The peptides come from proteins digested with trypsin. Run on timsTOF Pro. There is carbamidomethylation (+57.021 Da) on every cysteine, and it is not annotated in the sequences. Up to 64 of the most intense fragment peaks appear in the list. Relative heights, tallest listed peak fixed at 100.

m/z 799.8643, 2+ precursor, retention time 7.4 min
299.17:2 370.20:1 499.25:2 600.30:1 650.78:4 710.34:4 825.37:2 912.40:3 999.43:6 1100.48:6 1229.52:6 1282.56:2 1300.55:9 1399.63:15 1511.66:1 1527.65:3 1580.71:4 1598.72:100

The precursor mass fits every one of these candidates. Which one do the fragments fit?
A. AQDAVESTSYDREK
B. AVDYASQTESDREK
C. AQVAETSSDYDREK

C, peptide AQVAETSSDYDREK. b and y ions matched in the spectrum: 2 for A, 0 for B and 13 for C.

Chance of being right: 0.99
Identified fragments: 1598.72 precursor, 1399.63 y(12), 1300.55 y(11), 999.43 y(8), 1229.52 y(10), 1100.48 y(9), 650.78 y(11)^2, 710.34 y(5), 912.40 y(7), 825.37 y(6), 499.25 b(5), 299.17 b(3), 1282.56 y(11)-H2O, 370.20 b(4), 600.30 b(6)